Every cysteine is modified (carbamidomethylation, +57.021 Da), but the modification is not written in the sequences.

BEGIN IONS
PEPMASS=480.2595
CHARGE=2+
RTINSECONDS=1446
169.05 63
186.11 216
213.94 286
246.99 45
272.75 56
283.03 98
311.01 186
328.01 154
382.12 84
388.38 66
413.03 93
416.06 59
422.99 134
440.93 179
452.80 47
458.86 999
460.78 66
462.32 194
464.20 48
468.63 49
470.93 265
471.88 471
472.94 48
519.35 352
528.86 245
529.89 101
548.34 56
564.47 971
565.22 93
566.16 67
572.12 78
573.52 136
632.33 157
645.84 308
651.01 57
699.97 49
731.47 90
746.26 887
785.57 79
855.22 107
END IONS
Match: NVNIMNVR [very strong]
Modifications: none | Monoisotopic mass: 958.5018 Da | Explained intensity: 37% | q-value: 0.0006 | Organism: Trichococcus patagoniensis | Measured neutral mass: 958.504 Da
Assignments: 186.11 a2+, 213.94 b2+, 311.01 b3-NH3+, 328.01 b3+, 422.99 b4-H2O+ or y7++, 440.93 b4+, 470.93 p-H2O++, 519.35 y4+, 572.12 b5+, 632.33 y5+, 746.26 y6+

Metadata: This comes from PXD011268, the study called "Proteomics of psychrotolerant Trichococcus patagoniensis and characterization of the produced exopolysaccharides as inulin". The sample was obtained from Trichococcus patagoniensis. Sample details: strain: DSM 18806T; material: cells; treatment: growth at 0 °C; extract: French press lysate, in-gel tryptic digest; fraction: gel slice d. The proteins underwent trypsin digestion. Spectra from LTQ Orbitrap, fragmentation method CID. Fragment tolerance: 0.5 m/z.